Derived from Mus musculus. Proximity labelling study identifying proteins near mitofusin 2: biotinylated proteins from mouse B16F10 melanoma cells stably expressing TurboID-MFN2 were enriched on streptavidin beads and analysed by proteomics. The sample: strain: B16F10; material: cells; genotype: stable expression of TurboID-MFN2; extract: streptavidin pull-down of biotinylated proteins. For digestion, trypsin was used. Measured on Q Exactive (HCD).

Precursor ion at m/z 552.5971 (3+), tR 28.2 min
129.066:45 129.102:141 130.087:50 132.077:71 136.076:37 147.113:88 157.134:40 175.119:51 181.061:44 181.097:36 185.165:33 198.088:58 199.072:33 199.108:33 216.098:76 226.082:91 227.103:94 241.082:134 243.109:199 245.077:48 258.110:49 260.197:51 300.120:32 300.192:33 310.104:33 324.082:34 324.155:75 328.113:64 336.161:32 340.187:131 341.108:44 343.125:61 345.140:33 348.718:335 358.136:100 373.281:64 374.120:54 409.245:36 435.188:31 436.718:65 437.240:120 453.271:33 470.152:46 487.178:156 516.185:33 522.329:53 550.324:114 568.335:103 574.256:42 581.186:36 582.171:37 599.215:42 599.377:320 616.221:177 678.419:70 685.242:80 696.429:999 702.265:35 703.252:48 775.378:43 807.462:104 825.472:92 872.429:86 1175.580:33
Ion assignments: y1 +K at 147.113; y2 +L at 260.197; y3 +L at 373.281; y5 +PE at 599.377; y5(2+) at 300.192; y6 +P at 696.429; y6(2+) at 348.718; y7 +E at 825.472; b2 +NQ at 243.109; b3 +D at 358.136; b4 +E at 487.178; b5 +E at 616.221; b6 +S at 703.252; y1-18 at 129.102; y1-17 at 130.087; y6-18 at 678.419; y7-18 at 807.462; b2-17 at 226.082; b3-17 at 341.108; b4-17 at 470.152; b6-18 at 685.242; SQ-18 internal at 198.088; EP-28 internal at 199.108; SQ internal at 216.098; EP internal at 227.103; DE internal at 245.077; QE internal at 258.110; EPP internal at 324.155; PEL internal at 340.187; ESQ internal at 345.140; DEE internal at 374.120; PPEL internal at 437.240; PELL internal at 453.271; PPELL internal at 550.324
Likeliest peptide: NQDEESQEPPELLK
Chance of being right: 99%
Precursor error: +0.5 ppm; Backbone bonds with an ion: 11 of 13; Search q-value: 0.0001; Residues the ladder does not order: N1-Q2, P10-E11